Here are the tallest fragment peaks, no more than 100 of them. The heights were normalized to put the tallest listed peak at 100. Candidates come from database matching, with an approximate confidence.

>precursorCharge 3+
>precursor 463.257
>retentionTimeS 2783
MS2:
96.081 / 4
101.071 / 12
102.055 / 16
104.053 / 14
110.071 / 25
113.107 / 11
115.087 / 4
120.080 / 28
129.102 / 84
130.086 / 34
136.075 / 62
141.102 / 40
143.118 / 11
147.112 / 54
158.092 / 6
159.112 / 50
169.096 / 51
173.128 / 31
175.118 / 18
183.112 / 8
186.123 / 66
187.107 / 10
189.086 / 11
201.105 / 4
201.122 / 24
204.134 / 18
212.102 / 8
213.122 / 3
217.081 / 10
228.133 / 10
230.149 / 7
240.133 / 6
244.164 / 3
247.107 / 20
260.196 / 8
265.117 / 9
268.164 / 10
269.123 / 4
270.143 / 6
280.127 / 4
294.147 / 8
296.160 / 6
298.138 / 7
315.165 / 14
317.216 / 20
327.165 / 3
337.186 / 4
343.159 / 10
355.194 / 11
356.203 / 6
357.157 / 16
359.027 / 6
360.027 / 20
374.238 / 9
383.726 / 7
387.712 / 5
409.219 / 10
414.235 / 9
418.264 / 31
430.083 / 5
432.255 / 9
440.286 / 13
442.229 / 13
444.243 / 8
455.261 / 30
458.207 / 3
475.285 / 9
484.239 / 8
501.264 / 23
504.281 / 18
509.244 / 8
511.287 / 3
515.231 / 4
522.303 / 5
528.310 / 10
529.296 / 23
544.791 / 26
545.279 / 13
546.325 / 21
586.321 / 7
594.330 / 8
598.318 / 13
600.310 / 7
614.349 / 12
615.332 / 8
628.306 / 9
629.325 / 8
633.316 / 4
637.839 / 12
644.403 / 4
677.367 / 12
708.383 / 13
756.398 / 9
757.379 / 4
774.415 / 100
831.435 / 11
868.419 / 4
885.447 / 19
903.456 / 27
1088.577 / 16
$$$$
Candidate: ISVK(+57.02)EPMQTGIK
Posterior probability: 90%
Modifications: carbamidomethylation on K4
Elemental formula: C60H106N16O19S
Monoisotopic mass: 1386.7541 Da
Bonds covered: 11 of 11
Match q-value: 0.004
Residues the ladder does not order: none
Marked peaks: 101.07 [immonium Q]; 102.06 [immonium E]; 104.05 [immonium M]; 129.10 [y1-H2O]; 130.09 [y1-NH3]; 147.11 [y1]; 159.11 [y3^2]; 173.13 [a2]; 183.11 [b2-H2O]; 201.12 [b2]; 260.20 [y2]; 317.22 [y3]; 356.20 [b6^2]; 357.16 [int(PMQ)]; 387.71 [y7^2]; 414.24 [int(VK(+57.02)E)]; 418.26 [y4]; 458.21 [int(PMQT)]; 501.26 [int(SVK(+57.02)E)]; 511.29 [int(VK(+57.02)EP)]; 528.31 [y5-H2O]; 529.30 [y5-NH3]; 544.79 [y9^2]; 546.33 [y5]; 594.33 [y10^2]; 614.35 [b5]; 628.31 [int(PMQTGI)]; 629.33 [y11-NH3^2]; 637.84 [y11^2]; 677.37 [y6]; 756.40 [y7-H2O]; 774.42 [y7]; 885.45 [y8-H2O]; 903.46 [y8]; 1088.58 [y9]

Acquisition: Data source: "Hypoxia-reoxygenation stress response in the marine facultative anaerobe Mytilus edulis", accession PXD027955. The sample is from Mytilus edulis. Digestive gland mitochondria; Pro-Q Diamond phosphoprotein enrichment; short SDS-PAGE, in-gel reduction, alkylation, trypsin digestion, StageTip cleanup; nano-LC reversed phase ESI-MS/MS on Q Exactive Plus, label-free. Enzyme used for proteolysis: trypsin.